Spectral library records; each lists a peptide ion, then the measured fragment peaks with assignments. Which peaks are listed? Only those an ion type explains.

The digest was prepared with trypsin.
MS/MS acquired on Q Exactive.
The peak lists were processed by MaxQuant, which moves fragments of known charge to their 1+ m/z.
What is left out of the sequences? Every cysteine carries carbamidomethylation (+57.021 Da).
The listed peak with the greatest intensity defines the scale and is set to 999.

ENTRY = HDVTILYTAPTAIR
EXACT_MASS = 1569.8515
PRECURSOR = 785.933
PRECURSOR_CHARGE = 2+
Mass  RA  ion
110.071  794  immonium H
136.075  38  immonium Y
175.118  131  y1
187.107  21  int DV-CO
199.107  23  int PT
215.101  20  int DV
225.097  26  a2
235.081  95  b2-H2O
253.092  999  b2
270.144  28  int TAP
298.138  22  int DVT-H2O
316.149  21  int DVT
334.149  426  b3-H2O
352.159  252  b3
383.226  26  int PTAI
435.196  305  b4-H2O
453.206  145  b4
538.296  77  a5
540.310  47  y5-NH3
548.280  167  b5-H2O
557.336  107  y5
566.290  141  b5
628.373  123  y6
661.359  29  b6-H2O
679.373  96  b6
729.422  277  y7
842.430  26  b7
892.482  536  y8
1005.565  525  y9
1118.650  228  y10
1219.699  303  y11
1318.766  237  y12
1433.785  138  y13
Match probability: 99%